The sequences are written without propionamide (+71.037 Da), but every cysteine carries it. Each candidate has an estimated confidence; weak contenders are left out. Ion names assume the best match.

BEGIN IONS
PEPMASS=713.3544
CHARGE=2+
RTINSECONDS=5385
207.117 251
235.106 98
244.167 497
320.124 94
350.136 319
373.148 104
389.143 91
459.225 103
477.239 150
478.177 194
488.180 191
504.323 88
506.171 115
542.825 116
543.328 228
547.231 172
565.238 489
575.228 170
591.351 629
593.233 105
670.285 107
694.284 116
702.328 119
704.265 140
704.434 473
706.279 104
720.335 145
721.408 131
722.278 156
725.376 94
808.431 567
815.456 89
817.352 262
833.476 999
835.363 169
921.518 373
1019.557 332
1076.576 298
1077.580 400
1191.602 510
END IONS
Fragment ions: {"244.167": "y2 +PK", "504.323": "y4 +FI", "591.351": "y5 +S", "704.434": "y6 +I", "833.476": "y7 +E", "1019.557": "y8 +W", "1076.576": "y9 +G", "1191.602": "y10 +D", "235.106": "b2 +SF", "350.136": "b3 +D", "593.233": "b5 +GW", "722.278": "b6 +E", "835.363": "b7 +I", "389.143": "b4-H2O", "575.228": "b5-H2O", "704.265": "b6-H2O", "817.352": "b7-H2O", "565.238": "a5", "694.284": "a6", "320.124": "internal FDG", "373.148": "internal GWE", "488.180": "internal DGWE", "1077.580": "y9 iso1"}
Putative IDs: {"SFDGWEISFIPK": "confident, 99%"}
Mods: none; Monoisotopic mass: 1424.6976 Da; Precursor error: -2.4 ppm; Intensity explained: 69%; Bonds covered: 8 of 11; Termini: one end was not made by the enzyme; Residues the ladder does not order: S1-F2, F9-I10, P11-K12

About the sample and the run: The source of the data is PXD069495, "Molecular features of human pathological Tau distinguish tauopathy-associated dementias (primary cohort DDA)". Sample origin: Homo sapiens. The sample: material: cerebral cortex; clinical group: chronic traumatic encephalopathy; extract: sarkosyl-insoluble fraction. Protease used: trypsin. The measurements were made on timsTOF Pro.